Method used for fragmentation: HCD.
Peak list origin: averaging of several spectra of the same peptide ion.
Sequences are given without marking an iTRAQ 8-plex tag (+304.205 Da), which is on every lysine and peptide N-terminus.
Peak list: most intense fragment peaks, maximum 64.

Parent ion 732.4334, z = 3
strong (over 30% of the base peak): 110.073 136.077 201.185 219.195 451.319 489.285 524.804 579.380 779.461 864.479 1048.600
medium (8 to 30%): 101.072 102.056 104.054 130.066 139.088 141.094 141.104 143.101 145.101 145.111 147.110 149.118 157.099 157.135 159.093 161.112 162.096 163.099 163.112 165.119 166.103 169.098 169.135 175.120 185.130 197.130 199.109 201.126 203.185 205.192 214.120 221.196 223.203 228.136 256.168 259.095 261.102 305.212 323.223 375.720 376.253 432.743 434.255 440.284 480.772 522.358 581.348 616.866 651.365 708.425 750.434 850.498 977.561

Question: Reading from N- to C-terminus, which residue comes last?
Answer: Residue: lysine (K).

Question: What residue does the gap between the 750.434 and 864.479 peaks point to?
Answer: A residue mass of 114.043, that of asparagine (N), matches the observed gap of 114.045.

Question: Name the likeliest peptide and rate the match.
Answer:
1. SSTAVNLALALAAEGAK	0.99

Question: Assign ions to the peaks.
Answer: 451.32: y(1); 864.48: b(6); 579.38: y(3); 1048.60: b(8); 779.46: y(5); 305.21: whole tag; 708.43: y(4); 750.43: b(5); 850.50: y(6); 651.37: b(4); 522.36: y(2); 102.06: immonium E; 977.56: b(7); 256.17: internal ALA

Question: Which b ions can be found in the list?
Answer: b4, b5, b6, b7 and b8.

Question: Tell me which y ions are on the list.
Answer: y1, y2, y3, y4, y5 and y6.

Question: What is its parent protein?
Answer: Iron-sulfur cluster carrier protein (mrp, P0AF08), residues 122 to 138.